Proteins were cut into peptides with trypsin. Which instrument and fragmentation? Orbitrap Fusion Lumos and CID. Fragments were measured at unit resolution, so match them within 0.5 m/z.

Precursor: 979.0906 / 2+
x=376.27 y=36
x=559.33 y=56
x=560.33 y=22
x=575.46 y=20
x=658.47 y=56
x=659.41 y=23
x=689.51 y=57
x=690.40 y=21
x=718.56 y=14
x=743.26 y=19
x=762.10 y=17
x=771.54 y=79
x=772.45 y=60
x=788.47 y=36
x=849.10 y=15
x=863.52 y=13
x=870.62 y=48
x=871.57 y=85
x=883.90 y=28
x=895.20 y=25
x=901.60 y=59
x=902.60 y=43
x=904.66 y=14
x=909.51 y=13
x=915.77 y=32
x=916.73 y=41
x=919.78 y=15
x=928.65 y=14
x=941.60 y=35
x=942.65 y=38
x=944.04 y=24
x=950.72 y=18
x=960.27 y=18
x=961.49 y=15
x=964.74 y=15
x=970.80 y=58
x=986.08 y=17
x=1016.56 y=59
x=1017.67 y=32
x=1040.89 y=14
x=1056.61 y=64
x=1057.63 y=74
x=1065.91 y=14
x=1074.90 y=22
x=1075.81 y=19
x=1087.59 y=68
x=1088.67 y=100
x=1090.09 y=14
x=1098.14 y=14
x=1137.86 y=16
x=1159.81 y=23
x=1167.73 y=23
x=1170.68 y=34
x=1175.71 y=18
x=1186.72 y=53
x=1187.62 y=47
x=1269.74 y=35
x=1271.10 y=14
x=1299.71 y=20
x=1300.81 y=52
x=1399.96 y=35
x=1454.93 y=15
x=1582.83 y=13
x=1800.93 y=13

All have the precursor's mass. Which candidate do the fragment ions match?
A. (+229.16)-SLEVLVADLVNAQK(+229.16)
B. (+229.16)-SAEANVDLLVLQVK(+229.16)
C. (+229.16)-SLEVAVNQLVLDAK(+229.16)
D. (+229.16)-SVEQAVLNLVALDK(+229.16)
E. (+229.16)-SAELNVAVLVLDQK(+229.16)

Result: A, (+229.16)-SLEVLVADLVNAQK(+229.16). Matched b and y fragment ions: 15 for A, 3 for B, 5 for C, 2 for D and 1 for E.

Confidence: 99%
Peaks accounted for: 376.27 (y1), 559.33 (b3), 560.33 (b3 M+1), 575.46 (y3), 658.47 (b4), 659.41 (b4 M+1), 689.51 (y4), 690.40 (y4 M+1), 771.54 (b5), 788.47 (y5), 870.62 (b6), 901.60 (y6), 902.60 (y6 M+1), 941.60 (b7), 1016.56 (y7), 1017.67 (y7 M+1), 1056.61 (b8), 1087.59 (y8), 1186.72 (y9), 1187.62 (y9 M+1), 1299.71 (y10)